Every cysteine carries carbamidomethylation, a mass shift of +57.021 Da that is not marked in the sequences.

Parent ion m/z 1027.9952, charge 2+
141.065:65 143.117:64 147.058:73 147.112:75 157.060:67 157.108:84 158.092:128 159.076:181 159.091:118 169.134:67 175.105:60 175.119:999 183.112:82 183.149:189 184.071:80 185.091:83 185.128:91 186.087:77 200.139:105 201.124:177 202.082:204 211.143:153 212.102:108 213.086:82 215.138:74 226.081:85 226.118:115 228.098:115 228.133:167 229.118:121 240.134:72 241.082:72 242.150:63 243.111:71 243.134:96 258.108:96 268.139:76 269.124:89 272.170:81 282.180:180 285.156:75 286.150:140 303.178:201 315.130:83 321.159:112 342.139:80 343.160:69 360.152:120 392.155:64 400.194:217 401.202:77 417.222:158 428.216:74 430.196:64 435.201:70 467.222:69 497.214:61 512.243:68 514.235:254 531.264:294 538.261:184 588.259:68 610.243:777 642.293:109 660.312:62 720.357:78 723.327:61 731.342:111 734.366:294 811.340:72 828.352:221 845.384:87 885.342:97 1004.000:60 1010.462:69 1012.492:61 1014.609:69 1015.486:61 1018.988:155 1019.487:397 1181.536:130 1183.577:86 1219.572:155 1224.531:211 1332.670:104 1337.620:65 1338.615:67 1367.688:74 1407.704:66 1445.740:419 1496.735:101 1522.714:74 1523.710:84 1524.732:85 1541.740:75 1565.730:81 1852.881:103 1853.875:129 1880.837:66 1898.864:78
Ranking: {"ASSNLDLLGFGINAENNQR with a sodium ion in place of a proton (+21.982 Da) (unlocalised)": "90%"}
Annotation:
| m/z | ion |
|---|---|
| 141.065 | b2-H2O |
| 157.108 | y1-H2O |
| 158.092 | y1-NH3 |
| 159.076 | b2 |
| 175.119 | y1 |
| 184.071 | int SN-H2O |
| 186.087 | int NA |
| 200.139 | int NL-CO |
| 202.082 | int SN |
| 228.098 | b3-H2O |
| 228.133 | int NL |
| 243.111 | int NQ |
| 285.156 | int GIN |
| 286.150 | y2-NH3 |
| 303.178 | y2 |
| 315.130 | int NAE |
| 342.139 | b4-H2O |
| 360.152 | b4 |
| 400.194 | y3-NH3 |
| 417.222 | y3 |
| 428.216 | int INAE |
| 514.235 | y4-NH3 |
| 531.264 | y4 |
| 610.243 | b6 |
| 642.293 | y5-H2O |
| 660.312 | y5 |
| 723.327 | b7 |
| 731.342 | y6 |
| 828.352 | y7-NH3 |
| 845.384 | y7 |
| 1015.486 | y9 |
| 1018.988 | parent-H2O++ |
| 1019.487 | parent-NH3++ |
| 1219.572 | y11 |
| 1332.670 | y12 |
| 1445.740 | y13 |
| 1496.735 | a15 |
| 1524.732 | b15 |
| 1565.730 | y14-NH3 |

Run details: Protein cleavage by trypsin. Peptides were fragmented with HCD.